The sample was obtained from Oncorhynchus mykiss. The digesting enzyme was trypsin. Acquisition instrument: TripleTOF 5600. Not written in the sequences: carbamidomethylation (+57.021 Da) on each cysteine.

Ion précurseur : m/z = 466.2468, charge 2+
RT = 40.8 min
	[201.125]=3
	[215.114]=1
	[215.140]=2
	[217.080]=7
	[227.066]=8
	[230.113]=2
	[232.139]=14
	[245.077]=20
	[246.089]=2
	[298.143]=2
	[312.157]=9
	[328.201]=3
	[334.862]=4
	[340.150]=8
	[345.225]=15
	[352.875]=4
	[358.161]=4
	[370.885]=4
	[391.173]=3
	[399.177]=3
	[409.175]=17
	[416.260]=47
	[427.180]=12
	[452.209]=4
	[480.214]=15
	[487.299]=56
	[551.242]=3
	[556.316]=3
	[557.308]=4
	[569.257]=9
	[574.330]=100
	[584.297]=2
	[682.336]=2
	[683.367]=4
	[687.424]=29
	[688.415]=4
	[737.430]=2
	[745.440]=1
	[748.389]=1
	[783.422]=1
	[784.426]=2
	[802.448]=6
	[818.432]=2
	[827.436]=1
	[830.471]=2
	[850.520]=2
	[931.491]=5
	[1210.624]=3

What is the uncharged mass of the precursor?
930.479 Da, found by subtracting 1.00728 from the m/z and multiplying the difference by 2.

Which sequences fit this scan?
EDLSAALGR
Confidence in the match: 99%

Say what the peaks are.
mz,ion
232.139,y(2)
345.225,y(3)
416.260,y(4)
487.299,y(5)
574.330,y(6)
687.424,y(7)
802.448,y(8)
245.077,b(2)
358.161,b(3)
215.114,y(2)-NH3
328.201,y(3)-NH3
556.316,y(6)-H2O
557.308,y(6)-NH3
784.426,y(8)-H2O
227.066,b(2)-H2O
340.150,b(3)-H2O
427.180,b(4)-H2O
569.257,b(6)-H2O
682.336,b(7)-H2O
217.080,a(2)
931.491,parent
201.125,internal-LS
230.113,internal-SAA

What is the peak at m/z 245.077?
Assignment for m/z 245.077: b(2), i.e. the first 2 residues (ED), charge 1+.